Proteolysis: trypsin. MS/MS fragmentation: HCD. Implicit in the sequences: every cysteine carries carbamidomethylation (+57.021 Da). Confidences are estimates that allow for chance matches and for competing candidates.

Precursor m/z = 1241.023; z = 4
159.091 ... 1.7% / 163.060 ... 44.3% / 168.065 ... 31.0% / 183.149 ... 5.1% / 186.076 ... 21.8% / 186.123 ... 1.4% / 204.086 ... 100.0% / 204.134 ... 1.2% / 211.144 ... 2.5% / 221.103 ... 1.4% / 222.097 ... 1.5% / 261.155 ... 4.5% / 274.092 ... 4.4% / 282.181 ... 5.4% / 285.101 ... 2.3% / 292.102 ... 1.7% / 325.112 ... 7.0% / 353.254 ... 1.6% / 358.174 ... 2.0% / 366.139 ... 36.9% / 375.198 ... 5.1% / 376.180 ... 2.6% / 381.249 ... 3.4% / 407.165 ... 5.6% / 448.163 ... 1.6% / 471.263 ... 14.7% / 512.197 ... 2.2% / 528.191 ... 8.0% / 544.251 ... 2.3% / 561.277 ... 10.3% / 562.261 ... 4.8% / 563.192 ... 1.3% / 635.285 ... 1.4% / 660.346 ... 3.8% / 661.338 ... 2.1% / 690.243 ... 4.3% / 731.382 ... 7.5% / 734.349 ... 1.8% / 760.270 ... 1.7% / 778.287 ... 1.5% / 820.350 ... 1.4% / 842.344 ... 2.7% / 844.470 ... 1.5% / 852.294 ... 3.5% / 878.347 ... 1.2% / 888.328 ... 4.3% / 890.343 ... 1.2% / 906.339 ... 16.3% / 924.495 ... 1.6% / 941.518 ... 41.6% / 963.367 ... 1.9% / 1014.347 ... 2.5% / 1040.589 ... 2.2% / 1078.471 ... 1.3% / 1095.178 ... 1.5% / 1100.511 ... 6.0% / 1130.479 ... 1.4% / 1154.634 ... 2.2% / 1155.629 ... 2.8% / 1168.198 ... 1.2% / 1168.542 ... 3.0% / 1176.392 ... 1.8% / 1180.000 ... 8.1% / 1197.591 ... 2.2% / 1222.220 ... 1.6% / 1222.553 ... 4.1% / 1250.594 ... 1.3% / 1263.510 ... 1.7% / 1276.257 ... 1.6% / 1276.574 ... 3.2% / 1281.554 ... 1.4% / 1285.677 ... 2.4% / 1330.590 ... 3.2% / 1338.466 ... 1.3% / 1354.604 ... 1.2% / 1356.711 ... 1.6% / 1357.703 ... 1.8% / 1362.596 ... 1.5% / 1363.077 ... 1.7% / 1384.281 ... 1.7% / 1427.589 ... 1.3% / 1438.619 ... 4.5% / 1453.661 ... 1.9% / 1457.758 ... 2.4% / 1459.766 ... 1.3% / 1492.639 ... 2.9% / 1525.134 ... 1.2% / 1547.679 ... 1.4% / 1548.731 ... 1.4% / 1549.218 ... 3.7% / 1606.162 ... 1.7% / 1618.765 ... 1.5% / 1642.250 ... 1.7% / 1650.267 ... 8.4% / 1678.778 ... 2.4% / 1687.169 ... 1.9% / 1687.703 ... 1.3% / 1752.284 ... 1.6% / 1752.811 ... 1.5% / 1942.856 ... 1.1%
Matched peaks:
204.134  y2 +GK
261.155  y3 +G
375.198  y4 +N
561.277  y5 +W
660.346  y6 +V
731.382  y7 +A
844.470  y8 +I
941.518  y9 +P
471.263  y9++
1040.589  y10 +V
1154.634  y11 +N
1285.677  y12 +M
1356.711  y13 +A
1457.758  y14 +T
285.101  b2 +M(ox)H
448.163  b3 +Y
563.192  b4 +D
778.287  b6 +QS
906.339  b7 +Q
1263.510  b10 +PPY
820.350  b13++ +YNV
1078.471  b18++
186.123  y2-H2O
358.174  y4-NH3
544.251  y5-NH3
924.495  y9-NH3
221.103  b2-CH4SO
760.270  b6-H2O
842.344  b7-CH4SO
888.328  b7-H2O
878.347  a7
168.065  HexNAc-2H2O oxonium
186.076  HexNAc-H2O oxonium
204.086  HexNAc oxonium
366.139  HexHexNAc oxonium
528.191  Hex2HexNAc oxonium
1100.511  Y1+++
1168.198  Y2+++
1222.220  Y3+++
1548.731  Y0++
1650.267  Y1++
183.149  int PI-CO
211.144  int PI
282.181  int PIA
381.249  int VPIA
635.285  int PPYYN
734.349  int PPYYNV
159.091  imm W
1155.629  y11 iso1
1168.542  Y2+++ iso1
1222.553  Y3+++ iso1
1357.703  y13 iso1
Plausible peptides: {"M(ox)HYDQSQPPYYNVTAMNVPIAVWNGGK with an N-glycan of about 1865 Da, composition not settled": "good"}
Measured neutral mass: 4960.063 Da